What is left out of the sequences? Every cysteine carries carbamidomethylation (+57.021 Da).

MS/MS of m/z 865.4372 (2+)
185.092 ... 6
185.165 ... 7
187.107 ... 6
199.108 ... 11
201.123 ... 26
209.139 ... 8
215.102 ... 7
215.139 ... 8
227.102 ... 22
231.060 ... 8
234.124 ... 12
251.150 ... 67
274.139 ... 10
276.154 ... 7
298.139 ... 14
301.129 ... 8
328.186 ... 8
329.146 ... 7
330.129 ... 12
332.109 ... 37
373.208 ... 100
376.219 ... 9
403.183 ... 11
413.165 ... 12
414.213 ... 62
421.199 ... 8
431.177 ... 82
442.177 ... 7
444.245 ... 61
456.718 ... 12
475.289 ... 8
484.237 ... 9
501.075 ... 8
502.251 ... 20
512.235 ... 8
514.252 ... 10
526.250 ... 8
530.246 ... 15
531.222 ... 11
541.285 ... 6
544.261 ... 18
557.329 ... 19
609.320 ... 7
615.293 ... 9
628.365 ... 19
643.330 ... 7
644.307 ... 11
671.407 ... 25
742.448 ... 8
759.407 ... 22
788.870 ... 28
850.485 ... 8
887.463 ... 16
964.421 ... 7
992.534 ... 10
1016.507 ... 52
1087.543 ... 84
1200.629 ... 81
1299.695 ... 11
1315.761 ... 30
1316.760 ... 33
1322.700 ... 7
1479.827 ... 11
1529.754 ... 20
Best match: VTDDVLAEQMALAPEK (prob. 0.99)
Formula: C74H124N18O27S
Monoisotopic mass: 1728.8604 Da
Explained intensity: 62%
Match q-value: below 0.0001
Neutral mass: 1728.860 Da
Annotated peaks:
373.208 y3
1087.543 y10
431.177 b4
1200.629 y11
444.245 y4
1016.507 y9
332.109 internal-TDD
201.123 b2
227.102 internal-PE
759.407 y7
1529.754 y14
502.251 a5
628.365 y6
557.329 y5
887.463 y8
530.246 b5
298.139 b3-H2O
330.129 internal-DDV
413.165 b4-H2O
1299.695 y12
403.183 a4
199.108 internal-PE-CO
328.186 internal-DVL
231.060 internal-DD
512.235 b5-H2O
215.102 internal-DV
329.146 internal-AEQ
643.330 b6
276.154 y2
187.107 internal-DV-CO

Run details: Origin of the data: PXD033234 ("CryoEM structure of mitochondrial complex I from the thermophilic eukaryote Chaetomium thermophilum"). Species of origin: Thermochaetoides thermophila. Protein digestion was performed with trypsin. Instrument = Orbitrap Fusion Lumos; fragmentation = HCD.